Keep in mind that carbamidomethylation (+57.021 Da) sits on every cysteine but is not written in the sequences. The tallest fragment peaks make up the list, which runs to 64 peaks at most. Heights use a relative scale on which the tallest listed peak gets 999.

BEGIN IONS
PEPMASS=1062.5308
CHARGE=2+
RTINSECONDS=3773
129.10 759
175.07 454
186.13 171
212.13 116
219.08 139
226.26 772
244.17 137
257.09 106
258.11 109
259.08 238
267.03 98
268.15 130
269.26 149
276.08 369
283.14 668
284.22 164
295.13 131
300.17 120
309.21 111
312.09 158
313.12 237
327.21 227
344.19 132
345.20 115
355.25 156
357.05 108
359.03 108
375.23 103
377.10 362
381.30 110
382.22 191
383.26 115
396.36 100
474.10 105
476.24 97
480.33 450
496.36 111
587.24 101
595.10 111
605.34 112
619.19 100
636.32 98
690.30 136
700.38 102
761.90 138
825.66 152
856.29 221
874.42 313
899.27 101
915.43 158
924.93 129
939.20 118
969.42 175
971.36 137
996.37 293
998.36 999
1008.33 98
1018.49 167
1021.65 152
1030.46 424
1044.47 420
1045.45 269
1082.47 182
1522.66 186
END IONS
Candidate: M(ox)QTPKPTLELLTCDAAYR (confident)
Modified residues: oxidation on M1; Calculated mass: 2123.0391 Da; Mass error: +3.7 ppm; Matched intensity: 27%; Backbone bonds with an ion: 10 of 17; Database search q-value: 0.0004; Neutral mass: 2123.047 Da
Identified fragments: {"175.07": "y1", "258.11": "b2-H2O", "259.08": "b2-NH3", "276.08": "b2", "359.03": "b3-H2O", "377.10": "b3", "474.10": "b4", "480.33": "y4", "595.10": "y5", "761.90": "y13^2", "856.29": "y7", "874.42": "y15^2", "924.93": "y16^2", "969.42": "y8", "1082.47": "y9", "1522.66": "y13"}

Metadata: Source species: Salmonella phage SPN3US. Sample details: material: cells; medium: M9CA medium with glucose. The peptides come from proteins digested with trypsin. The instrument in this experiment was Orbitrap Fusion Lumos. MS2 resolution: low (0.5 m/z tolerance).